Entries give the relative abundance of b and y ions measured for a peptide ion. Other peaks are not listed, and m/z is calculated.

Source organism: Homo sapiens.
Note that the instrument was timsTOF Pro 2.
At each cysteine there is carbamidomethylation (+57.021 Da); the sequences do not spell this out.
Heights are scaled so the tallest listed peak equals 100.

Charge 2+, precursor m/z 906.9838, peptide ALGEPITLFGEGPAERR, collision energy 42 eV
331.220/58 "y2"
371.193/35 "b4"
581.329/63 "b6"
685.374/19 "y6"
795.461/23 "b8"
871.438/100 "y8"
999.551/19 "b10"
1128.594/89 "b11"
1232.638/18 "y11"

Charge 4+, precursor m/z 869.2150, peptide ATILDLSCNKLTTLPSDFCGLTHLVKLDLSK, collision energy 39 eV
234.145/17 "y2"
286.176/26 "b3"
347.229/24 "y3"
399.260/10 "b4"
462.256/21 "y4"
514.287/49 "b5"
526.827/41 "y9^2"
558.790/45 "b10^2"
575.340/22 "y5"
577.351/45 "y10^2"
615.332/52 "b11^2"
627.371/29 "b6"
662.403/36 "y12^2"
665.855/47 "b12^2"
703.435/9 "y6"
714.403/58 "b7"
716.379/70 "b13^2"
802.503/40 "y7"
815.953/55 "y14^2"
864.964/10 "b16^2"
873.466/11 "y15^2"
915.587/32 "y8"
916.982/54 "y16^2"
922.477/19 "b17^2"
965.509/100 "y17^2"
1022.051/19 "y18^2"
1052.646/8 "y9"
1072.575/32 "y19^2"
1116.572/45 "b10"
1123.099/31 "y20^2"
1153.694/18 "y10"
1179.641/31 "y21^2"
1229.656/11 "b11"
1243.688/10 "y22^2"
1330.703/18 "b12"
1424.241/24 "y25^2"
1431.751/10 "b13"
1483.830/30 "y13"

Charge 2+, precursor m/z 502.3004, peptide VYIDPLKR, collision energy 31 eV
263.139/8 "b2"
303.214/4 "y2"
416.298/2 "y3"
513.351/100 "y4"
628.378/15 "y5"
741.462/29 "y6"
904.525/5 "y7"

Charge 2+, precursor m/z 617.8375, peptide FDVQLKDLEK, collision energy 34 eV
263.103/21 "b2"
362.171/29 "b3"
389.239/19 "y3"
490.230/71 "b4"
504.266/58 "y4"
632.361/100 "y5"
745.445/87 "y6"
846.436/42 "b7"
873.504/11 "y7"
959.520/49 "b8"
972.572/39 "y8"
1087.599/18 "y9"
1088.562/17 "b9"

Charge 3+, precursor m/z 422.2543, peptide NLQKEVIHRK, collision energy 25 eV
391.238/33 "y6^2"
440.273/100 "y3"
455.285/79 "y7^2"
519.314/63 "y8^2"
553.357/68 "y4"
652.425/30 "y5"
781.468/34 "y6"

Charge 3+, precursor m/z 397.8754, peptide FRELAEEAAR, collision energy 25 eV
246.156/67 "y2"
304.177/60 "b2"
317.193/43 "y3"
433.219/98 "b3"
446.236/100 "y4"
509.254/21 "b9^2"
546.303/89 "b4"
575.278/75 "y5"
617.341/50 "b5"
646.315/10 "y6"
746.383/55 "b6"

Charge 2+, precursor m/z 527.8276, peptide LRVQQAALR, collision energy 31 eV
270.192/45 "b2"
359.240/55 "y3"
369.261/13 "b3"
430.277/100 "y4"
497.319/40 "b4"
558.336/37 "y5"
625.378/10 "b5"
686.394/34 "y6"
696.415/26 "b6"
767.452/19 "b7"
785.463/45 "y7"

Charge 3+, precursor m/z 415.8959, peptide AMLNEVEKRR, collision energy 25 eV
331.220/28 "y2"
408.738/18 "y6^2"
459.315/31 "y3"
465.759/83 "y7^2"
522.301/100 "y8^2"
536.284/42 "b9^2"
587.822/35 "y9^2"
588.358/19 "y4"
687.426/23 "y5"
787.365/10 "b7"
930.512/10 "y7"

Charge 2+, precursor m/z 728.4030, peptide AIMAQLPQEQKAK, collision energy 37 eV
316.169/100 "b3"
346.245/55 "y3"
387.206/35 "b4"
474.303/34 "y4"
515.265/42 "b5"
603.346/31 "y5"
628.349/18 "b6"
725.401/25 "b7"
731.405/12 "y6"
828.457/98 "y7"
941.541/57 "y8"
1069.600/7 "y9"
1140.637/23 "y10"
1271.678/30 "y11"